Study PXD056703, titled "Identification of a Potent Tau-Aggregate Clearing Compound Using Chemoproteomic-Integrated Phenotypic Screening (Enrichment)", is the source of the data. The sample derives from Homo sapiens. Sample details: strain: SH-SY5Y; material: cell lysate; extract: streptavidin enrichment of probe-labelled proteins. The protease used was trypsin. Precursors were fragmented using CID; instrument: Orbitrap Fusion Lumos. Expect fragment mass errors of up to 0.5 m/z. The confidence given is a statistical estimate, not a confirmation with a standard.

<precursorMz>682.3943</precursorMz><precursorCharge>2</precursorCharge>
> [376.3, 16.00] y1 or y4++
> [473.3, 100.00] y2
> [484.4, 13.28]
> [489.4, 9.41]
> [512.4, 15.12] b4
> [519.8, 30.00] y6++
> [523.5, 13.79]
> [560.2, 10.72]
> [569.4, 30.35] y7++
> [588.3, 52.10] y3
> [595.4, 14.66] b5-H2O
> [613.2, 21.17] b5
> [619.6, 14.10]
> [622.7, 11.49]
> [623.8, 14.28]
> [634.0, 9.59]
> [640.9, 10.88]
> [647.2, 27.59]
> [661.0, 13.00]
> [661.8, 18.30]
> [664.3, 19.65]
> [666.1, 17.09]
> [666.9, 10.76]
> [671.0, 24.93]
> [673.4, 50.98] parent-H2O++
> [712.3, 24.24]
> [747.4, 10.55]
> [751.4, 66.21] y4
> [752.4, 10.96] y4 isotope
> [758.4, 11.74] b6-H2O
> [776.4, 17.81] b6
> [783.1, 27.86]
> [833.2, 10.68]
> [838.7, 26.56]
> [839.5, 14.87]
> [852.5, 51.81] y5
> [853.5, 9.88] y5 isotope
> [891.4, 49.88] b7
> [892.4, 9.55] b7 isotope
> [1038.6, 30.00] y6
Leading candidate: LLVWTYDPK(+229.16)
Assignment confidence: high, 99%
Modified residues: a TMT 6/10/11-plex tag on K9
Elemental formula: C64[13C]4H103N12[15N]O16
Precursor error: -0.7 ppm
Intensity explained: 62%
Cleavages seen: 6 of 8
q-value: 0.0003
Species: Homo sapiens
Precursor neutral mass: 1362.774 Da
Stretches of unproven order: P8-K9